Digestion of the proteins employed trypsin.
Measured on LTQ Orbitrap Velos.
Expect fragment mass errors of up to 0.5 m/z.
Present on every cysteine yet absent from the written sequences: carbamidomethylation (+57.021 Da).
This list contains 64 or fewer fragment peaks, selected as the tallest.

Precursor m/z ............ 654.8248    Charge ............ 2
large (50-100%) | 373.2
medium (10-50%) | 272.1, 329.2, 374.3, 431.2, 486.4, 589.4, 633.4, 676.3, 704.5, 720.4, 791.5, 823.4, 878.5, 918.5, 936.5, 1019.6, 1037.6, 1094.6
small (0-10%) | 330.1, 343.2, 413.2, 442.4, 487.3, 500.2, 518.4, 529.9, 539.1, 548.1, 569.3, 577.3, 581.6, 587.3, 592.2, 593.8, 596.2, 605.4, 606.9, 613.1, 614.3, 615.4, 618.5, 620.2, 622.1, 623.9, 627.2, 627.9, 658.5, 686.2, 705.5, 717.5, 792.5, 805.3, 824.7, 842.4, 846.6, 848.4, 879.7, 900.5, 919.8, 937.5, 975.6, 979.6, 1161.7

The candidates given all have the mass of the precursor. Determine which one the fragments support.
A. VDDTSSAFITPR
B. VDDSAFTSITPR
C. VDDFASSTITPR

The answer is A.

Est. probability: 0.99
Marked peaks:
373.2  y3
936.5  b9
791.5  y7
486.4  y4
878.5  y8
704.5  y6
918.5  b9-H2O
272.1  y2
633.4  y5
823.4  b8
676.3  b7
1019.6  b10-H2O
1037.6  b10
374.3  y3 M+1
431.2  b4
1094.6  y10
937.5  b9 M+1
805.3  b8-H2O
792.5  y7 M+1
500.2  b5-H2O
605.4  y11^2+ or b6
705.5  y6 M+1
587.3  b6-H2O
879.7  y8 M+1
979.6  y9
615.4  y5-H2O
330.1  b3
658.5  b7-H2O
518.4  b5
413.2  b4-H2O
487.3  y4 M+1
577.3  a6